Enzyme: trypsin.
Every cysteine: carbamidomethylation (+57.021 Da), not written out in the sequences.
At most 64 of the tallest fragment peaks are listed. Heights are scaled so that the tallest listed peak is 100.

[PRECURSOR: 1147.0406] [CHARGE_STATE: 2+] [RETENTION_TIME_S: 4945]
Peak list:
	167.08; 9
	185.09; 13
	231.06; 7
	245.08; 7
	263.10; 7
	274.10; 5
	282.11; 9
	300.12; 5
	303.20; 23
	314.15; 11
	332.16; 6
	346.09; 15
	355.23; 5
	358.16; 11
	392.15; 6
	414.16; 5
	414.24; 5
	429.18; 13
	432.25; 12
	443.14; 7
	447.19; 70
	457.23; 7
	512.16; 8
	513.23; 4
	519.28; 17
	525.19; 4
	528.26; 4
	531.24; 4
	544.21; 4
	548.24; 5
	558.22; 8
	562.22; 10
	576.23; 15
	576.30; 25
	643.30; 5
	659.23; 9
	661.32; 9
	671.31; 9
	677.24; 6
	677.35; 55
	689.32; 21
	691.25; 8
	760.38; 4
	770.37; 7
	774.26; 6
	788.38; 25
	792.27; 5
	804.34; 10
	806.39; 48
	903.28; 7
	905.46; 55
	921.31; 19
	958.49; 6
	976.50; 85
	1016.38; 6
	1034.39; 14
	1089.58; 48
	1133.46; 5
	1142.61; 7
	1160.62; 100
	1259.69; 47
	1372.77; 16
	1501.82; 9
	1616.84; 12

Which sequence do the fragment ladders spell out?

Precursor m/z 1147.0406, charge 2+, neutral mass 2292.067 Da.

The y-ion series, read from the C-terminus, with a start of 19.018 (water plus a proton):
y ion 303.20: +284.18 = a gap, perhaps K + R
y ion 432.25: +129.05 = E
y ion 519.28: +87.03 = S
y ion 576.30: +57.02 = G
y ion 677.35: +101.05 = T
y ion 806.39: +129.04 = E
y ion 905.46: +99.07 = V
y ion 976.50: +71.04 = A
y ion 1089.58: +113.08 = L/I
y ion 1160.62: +71.04 = A
y ion 1259.69: +99.07 = V
y ion 1372.77: +113.08 = L/I
y ion 1501.82: +129.05 = E
y ion 1616.84: +115.02 = D
Spacing between the final y ion and MH+: 676.23 = an unread stretch

Start at 1.007 (a proton) and follow the b series from the N-terminus:
b2 231.06: +230.05 = a gap consistent with D + D
b3 346.09: +115.03 = D
b4 443.14: +97.05 = P
b6 677.24: +234.10 = a gap, perhaps A + Y, or F + S, or H + P
b7 792.27: +115.03 = D
b8 921.31: +129.04 = E
b9 1034.39: +113.08 = L/I
b10 1133.46: +99.07 = V

Partial sequence: [230.05]DP[234.10]DELVALAVETGSE[284.18]. L is written for L/I.

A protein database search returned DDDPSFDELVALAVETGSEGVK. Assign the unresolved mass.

Gap 230.05 -> DD (230.054)
Gap 234.10 -> SF (234.100)
Gap 284.18 -> GVK (284.185)
The whole peptide comes to 2292.065 Da, against 2292.067 measured.

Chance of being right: 0.99
Ion assignments: 167.08 = int. PS-H2O, 185.09 = int. PS, 231.06 = b2, 245.08 = int. DE, 263.10 = int. FD, 274.10 = int. GSE, 282.11 = int. DPS-H2O, 300.12 = int. DPS, 303.20 = y3, 314.15 = int. PSF-H2O, 332.16 = int. PSF, 346.09 = b3, 355.23 = int. VALA, 358.16 = int. DEL, 392.15 = int. FDE, 414.24 = y4-H2O, 432.25 = y4, 443.14 = b4, 447.19 = int. DPSF, 457.23 = int. DELV, 512.16 = b5-H2O, 519.28 = y5, 576.23 = int. PSFDE, 576.30 = y6, 659.23 = b6-H2O, 677.24 = b6, 677.35 = y7, 689.32 = int. PSFDEL, 774.26 = b7-H2O, 788.38 = y8-H2O, 792.27 = b7, 806.39 = y8, 905.46 = y9, 921.31 = b8, 958.49 = y10-H2O, 976.50 = y10, 1016.38 = b9-H2O, 1034.39 = b9, 1089.58 = y11, 1133.46 = b10, 1142.61 = y12-H2O, 1160.62 = y12, 1259.69 = y13, 1372.77 = y14, 1501.82 = y15, 1616.84 = y16